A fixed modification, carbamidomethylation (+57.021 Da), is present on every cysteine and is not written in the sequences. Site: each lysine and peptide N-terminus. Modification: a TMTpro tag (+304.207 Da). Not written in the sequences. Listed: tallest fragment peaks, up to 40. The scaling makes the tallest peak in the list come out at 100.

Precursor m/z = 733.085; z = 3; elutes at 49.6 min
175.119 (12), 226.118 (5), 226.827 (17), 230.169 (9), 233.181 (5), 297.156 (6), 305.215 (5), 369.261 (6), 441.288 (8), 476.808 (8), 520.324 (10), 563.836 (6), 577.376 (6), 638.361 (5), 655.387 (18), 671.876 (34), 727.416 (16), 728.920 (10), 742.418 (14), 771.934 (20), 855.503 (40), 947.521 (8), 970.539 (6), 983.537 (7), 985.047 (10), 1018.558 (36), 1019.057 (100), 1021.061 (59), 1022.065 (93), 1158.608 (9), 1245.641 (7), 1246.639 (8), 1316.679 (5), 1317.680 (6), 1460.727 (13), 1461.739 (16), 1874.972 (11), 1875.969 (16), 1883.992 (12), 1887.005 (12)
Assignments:
175.119 → y1
655.387 → y6
742.418 → y7
855.503 → y8
970.539 → y9
1158.608 → y11
1245.641 → y12
1316.679 → y13
1460.727 → y15
369.261 → b1^2
441.288 → b3^2
476.808 → b4^2
520.324 → b5^2
563.836 → b6^2
671.876 → b8^2
771.934 → b10^2
638.361 → y6-NH3
727.416 → parent-NH3^3
297.156 → int. PQA
305.215 → intact tag
1246.639 → y12 M+1
1317.680 → y13 M+1
1461.739 → y15 M+1
Top hit: KGSASSTDLSPQAIAR (near certain, 99%)
Calculated mass: 2196.2359 Da | Intensity explained: 40% | Backbone bonds with an ion: 10 of 15 | Precursor neutral mass: 2196.233 Da | Stretches of unproven order: G2-S3, P11-A15

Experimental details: Digestion protease: trypsin. The instrument was Orbitrap Fusion Lumos.